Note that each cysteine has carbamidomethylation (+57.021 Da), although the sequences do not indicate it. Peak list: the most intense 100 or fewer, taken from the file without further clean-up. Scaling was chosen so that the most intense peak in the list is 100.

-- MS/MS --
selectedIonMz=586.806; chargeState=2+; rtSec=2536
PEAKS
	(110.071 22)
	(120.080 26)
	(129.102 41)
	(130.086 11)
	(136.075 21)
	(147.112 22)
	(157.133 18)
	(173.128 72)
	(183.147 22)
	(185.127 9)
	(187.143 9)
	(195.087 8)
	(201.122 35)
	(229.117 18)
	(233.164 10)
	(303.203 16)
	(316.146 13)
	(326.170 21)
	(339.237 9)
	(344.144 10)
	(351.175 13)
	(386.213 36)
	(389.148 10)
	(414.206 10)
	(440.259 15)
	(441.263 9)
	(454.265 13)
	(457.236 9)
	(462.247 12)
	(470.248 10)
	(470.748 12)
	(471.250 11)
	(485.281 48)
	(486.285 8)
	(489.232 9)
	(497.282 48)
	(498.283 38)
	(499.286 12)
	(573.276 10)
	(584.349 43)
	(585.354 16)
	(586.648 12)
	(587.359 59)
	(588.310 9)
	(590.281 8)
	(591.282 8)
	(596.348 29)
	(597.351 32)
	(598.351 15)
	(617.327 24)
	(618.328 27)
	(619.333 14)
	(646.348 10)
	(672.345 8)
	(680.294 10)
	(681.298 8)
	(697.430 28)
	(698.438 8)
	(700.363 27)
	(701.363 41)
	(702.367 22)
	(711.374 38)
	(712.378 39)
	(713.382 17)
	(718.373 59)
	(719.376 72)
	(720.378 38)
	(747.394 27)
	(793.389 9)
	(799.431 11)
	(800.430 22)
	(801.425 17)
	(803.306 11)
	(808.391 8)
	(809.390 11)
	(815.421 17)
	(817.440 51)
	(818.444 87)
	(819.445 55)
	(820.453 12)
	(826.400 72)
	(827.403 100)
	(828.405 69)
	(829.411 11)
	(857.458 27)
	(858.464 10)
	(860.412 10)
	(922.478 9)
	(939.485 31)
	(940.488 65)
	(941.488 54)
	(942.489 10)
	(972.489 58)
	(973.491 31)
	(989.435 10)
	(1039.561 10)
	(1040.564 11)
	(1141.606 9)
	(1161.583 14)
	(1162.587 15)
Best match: SLDCLVVGGPR
How sure: 99%
Formula: C49H85N15O16S; Explained intensity: 21%; Backbone bonds with an ion: 6 of 10; Organism: Homo sapiens; Order not fixed by the main ion series: S1-L2, G8-R11
Ion assignments:
173.128: a2
201.122: b2
316.146: b3
386.213: y4
389.148: int LDC
485.281: y5
486.285: y5 isotope
584.349: y6
585.354: y6 isotope
697.430: y7
698.438: y7 isotope
826.400: b8-H2O
857.458: y8
858.464: y8 isotope
972.489: y9
973.491: y9 isotope

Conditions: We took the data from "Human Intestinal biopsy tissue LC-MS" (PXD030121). The sample was taken from Homo sapiens. Proteins were digested with trypsin. Instrument used: Orbitrap Exploris 480. Fragmentation used: HCD.